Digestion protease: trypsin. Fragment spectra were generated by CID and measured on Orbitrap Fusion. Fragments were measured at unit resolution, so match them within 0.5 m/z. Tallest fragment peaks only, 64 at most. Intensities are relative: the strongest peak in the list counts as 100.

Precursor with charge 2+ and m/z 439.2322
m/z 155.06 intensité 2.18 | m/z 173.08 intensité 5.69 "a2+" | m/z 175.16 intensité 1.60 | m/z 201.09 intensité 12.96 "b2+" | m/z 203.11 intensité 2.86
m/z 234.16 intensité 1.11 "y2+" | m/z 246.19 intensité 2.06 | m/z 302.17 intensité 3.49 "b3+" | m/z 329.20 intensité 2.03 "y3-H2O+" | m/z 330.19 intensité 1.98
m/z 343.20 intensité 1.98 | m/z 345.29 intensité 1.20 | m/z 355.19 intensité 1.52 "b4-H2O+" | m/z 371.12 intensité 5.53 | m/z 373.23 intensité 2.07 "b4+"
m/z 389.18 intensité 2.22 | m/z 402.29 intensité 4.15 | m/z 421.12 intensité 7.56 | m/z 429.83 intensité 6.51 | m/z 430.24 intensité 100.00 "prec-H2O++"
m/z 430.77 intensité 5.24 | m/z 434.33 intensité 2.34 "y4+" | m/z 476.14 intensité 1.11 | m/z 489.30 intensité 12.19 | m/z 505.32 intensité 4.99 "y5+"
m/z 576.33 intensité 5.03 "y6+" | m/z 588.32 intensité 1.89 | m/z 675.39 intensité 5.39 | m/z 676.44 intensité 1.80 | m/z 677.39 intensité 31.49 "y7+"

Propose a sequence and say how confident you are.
{"AETAASLSK": "99%"}